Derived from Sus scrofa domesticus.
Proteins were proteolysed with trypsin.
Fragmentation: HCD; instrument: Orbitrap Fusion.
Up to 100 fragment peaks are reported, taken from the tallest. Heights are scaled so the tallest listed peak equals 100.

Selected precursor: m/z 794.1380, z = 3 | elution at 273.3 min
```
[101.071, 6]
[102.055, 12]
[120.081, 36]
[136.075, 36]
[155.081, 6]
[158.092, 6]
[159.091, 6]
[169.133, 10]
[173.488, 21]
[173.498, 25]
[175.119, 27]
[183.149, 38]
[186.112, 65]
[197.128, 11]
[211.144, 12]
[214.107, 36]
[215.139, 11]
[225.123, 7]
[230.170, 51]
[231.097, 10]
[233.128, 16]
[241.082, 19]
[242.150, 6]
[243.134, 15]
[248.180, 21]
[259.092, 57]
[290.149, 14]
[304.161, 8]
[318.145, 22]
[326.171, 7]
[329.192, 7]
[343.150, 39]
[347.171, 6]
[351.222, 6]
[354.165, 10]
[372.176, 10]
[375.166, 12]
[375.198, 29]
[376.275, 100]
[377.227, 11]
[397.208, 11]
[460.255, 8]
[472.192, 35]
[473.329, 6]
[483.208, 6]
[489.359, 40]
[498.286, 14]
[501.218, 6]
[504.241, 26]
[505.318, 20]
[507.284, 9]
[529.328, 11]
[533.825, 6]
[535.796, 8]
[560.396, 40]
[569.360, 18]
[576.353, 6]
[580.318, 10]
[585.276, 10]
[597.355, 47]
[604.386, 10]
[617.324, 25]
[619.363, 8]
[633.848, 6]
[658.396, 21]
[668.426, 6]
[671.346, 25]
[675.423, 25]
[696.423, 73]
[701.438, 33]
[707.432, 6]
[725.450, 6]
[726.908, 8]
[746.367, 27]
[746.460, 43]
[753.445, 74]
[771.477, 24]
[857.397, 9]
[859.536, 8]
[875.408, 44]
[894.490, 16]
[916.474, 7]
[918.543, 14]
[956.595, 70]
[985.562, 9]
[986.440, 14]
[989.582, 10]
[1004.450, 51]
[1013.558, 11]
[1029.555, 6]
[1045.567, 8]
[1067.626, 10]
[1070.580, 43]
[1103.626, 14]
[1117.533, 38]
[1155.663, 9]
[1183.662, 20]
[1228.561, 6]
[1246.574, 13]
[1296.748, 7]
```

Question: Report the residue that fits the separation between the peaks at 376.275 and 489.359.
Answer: Between the peaks lies a gap of 113.084, matching leucine or isoleucine (L/I), for which the residue mass is 113.084.

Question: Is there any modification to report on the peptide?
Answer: Yes, the following: a TMT 6/10/11-plex tag on the N-terminus and a TMT 6/10/11-plex tag on K19.

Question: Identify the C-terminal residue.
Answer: That is lysine (K).

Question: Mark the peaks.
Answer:
y1 +K(+229.16): 376.275
y2 +L: 489.359
y3 +A: 560.396
y4 +D: 675.423
y5 +A: 746.460
y6 +I: 859.536
y7 +P: 956.595
b3 +(+229.16)-GPN: 498.286
b4 +V: 597.355
b5 +V: 696.423
b6 +G: 753.445
b8 +PY: 1013.558
b9 +G: 1070.580
b10 +L: 1183.662
b11 +L: 1296.748
y4-NH3: 658.396
y8-NH3: 1067.626
y8-H2O++: 533.825
a4: 569.360
a5: 668.426
a6: 725.450
a8: 985.562
a10: 1155.663
int(GPY): 318.145
int(GPYG): 375.166
int(PIAD): 397.208
immonium Q: 101.071
immonium Y: 136.075
whole tag: 230.170

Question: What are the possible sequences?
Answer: (+229.16)-GPNVVGPYGLLQPIADALK(+229.16), almost certain, 99%